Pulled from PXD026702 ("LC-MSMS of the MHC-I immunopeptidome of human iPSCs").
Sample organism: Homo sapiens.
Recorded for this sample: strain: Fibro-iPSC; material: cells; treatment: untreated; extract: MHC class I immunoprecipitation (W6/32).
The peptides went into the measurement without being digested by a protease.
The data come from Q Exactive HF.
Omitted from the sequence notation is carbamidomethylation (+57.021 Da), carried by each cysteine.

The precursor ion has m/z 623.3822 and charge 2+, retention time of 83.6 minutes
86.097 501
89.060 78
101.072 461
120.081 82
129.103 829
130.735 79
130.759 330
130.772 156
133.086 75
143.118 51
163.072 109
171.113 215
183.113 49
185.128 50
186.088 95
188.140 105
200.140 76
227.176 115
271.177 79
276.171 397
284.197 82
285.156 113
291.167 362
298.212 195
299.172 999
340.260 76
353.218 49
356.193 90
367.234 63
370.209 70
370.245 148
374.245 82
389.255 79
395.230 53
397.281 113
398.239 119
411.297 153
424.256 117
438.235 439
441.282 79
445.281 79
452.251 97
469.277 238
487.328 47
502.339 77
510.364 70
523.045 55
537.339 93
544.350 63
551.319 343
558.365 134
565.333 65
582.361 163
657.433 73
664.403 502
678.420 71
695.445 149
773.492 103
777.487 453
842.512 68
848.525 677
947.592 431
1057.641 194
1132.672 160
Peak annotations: 86.097 (L/I immonium), 101.072 (Q immonium), 120.081 (F immonium), 143.118 (a2+), 163.072 (y2+), 171.113 (b2+), 185.128 (int AI), 186.088 (int GQ), 227.176 (int IL), 271.177 (a3+), 276.171 (int FK), 284.197 (int VAI), 285.156 (int GQV), 291.167 (y3+), 298.212 (int AIL), 299.172 (b3+), 340.260 (int ILL), 356.193 (int GQVA), 370.245 (a4+), 374.245 (int LLF), 389.255 (int LFK), 397.281 (int VAIL), 398.239 (b4+), 411.297 (int AILL), 438.235 (y4+), 441.282 (a5+), 452.251 (b5-NH3+), 469.277 (b5+), 487.328 (int ILLF), 502.339 (int LLFK), 551.319 (y5+), 565.333 (b6-NH3+), 582.361 (b6+), 664.403 (y6+), 678.420 (b7-NH3+), 695.445 (b7+), 777.487 (y7+), 848.525 (y8+), 947.592 (y9+), 1057.641 (y10-H2O+), 1132.672 (y11+)
Peptide candidates:
1. LGQVAILLFKSG - 99%
PTMs: none
Elemental formula: C59H100N14O15
Theoretical neutral mass: 1244.7493 Da
Cleavages seen: 10 of 11
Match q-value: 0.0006
Observed mass: 1244.750 Da
Order not shown by the fragments: S11-G12